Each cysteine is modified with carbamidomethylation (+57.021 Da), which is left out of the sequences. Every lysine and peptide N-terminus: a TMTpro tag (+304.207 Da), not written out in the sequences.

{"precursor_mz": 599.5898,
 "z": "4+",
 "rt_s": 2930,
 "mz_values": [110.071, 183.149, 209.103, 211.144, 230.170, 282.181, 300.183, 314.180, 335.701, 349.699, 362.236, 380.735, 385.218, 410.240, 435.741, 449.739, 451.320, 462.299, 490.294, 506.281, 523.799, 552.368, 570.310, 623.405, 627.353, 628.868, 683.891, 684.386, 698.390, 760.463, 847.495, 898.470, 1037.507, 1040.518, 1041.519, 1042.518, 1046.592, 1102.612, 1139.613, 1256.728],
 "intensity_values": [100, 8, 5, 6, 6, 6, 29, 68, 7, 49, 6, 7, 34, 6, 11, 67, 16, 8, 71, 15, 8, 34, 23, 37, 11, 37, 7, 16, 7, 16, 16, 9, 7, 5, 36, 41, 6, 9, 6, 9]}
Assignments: Imm-H 110.07, b2 490.29, b3++ 314.18, b6++ 449.74, b4++ 349.70, y3 623.41, y9++ 628.87, b5++ 385.22, y2 552.37, b8++ 570.31, y5 847.50, y4 760.46, y1 451.32, y10-NH3++ 684.39, b7++ 506.28, b3 627.35, y9 1256.73, b6 898.47, a2 462.30, y7++ 523.80, PL-CO internal 183.15, y10-H2O++ 683.89, y4++ 380.74, b4 698.39, PL internal 211.14, QPLA internal 410.24, PLA internal 282.18, b1 362.24, y7 1046.59, b8 1139.61, HA internal 209.10
Candidates, best first:
* GQHAAEIQPLAQSHATK, 0.99
Elemental formula: C92[13C]14H173N27[15N]4O31
Calculated monoisotopic mass: 2394.3265 Da
Precursor mass error: +1.5 ppm
Intensity explained: 83%
Bonds covered: 14 of 16
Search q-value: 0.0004

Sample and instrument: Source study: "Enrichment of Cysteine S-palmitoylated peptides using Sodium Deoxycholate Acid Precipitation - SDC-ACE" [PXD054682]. Organisms in this study: Acyrthosiphon pisum and Mus musculus. The sample: material: tissue membrane protein fraction (pooled TMT mix of six tissues); tmt channels: kidney, heart, brain, liver, brown adipose tissue, white adipose tissue (2 replicates each), tissue mixture; extract: SDC-ACE enriched de-palmitoylated peptides; method: TMTpro labelling, high pH RP fractionation, Orbitrap Exploris 480, HCD; fraction: high pH fraction 04. Enzyme used for proteolysis: trypsin. The fragmentation method was HCD.